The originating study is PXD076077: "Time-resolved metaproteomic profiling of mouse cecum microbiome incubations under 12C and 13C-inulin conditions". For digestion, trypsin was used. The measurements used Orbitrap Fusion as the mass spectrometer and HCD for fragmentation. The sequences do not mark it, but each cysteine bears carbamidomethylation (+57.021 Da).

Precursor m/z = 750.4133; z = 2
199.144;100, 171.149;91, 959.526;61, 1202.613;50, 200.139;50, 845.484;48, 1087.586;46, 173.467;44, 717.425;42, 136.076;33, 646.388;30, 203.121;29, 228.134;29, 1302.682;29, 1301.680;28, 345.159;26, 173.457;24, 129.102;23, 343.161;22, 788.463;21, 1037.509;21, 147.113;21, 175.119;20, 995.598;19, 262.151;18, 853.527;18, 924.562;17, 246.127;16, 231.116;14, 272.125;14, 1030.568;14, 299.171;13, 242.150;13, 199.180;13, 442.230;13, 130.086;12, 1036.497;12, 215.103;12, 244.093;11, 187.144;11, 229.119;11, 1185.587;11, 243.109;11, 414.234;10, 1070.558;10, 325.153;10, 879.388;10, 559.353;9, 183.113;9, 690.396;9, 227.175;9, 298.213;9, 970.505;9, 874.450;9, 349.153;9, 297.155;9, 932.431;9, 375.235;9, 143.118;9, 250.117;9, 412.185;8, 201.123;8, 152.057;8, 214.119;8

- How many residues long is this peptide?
  Peptide length = 16 residues.

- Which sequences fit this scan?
  VVVDGANGAASALISR
ID confidence: 99%

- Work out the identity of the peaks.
  175.119 → y1 +R
262.151 → y2 +S
375.235 → y3 +I
559.353 → y5 +AL
646.388 → y6 +S
717.425 → y7 +A
788.463 → y8 +A
845.484 → y9 +G
959.526 → y10 +N
1030.568 → y11 +A
1087.586 → y12 +G
1202.613 → y13 +D
1301.680 → y14 +V
199.144 → b2 +VV
298.213 → b3 +V
1070.558 → y12-NH3
1185.587 → y13-NH3
171.149 → a2
183.113 → int. IS-H2O
199.180 → int. LI-CO
201.123 → int. IS
215.103 → int. VD
227.175 → int. LI
243.109 → int. GAN
244.093 → int. DGA
272.125 → int. VDG
343.161 → int. VDGA
1302.682 → y14 isotope

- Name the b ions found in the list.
  b2 and b3.

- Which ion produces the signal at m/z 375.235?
  m/z 375.235, ion y3, the last 3 residues (ISR), charge 1+.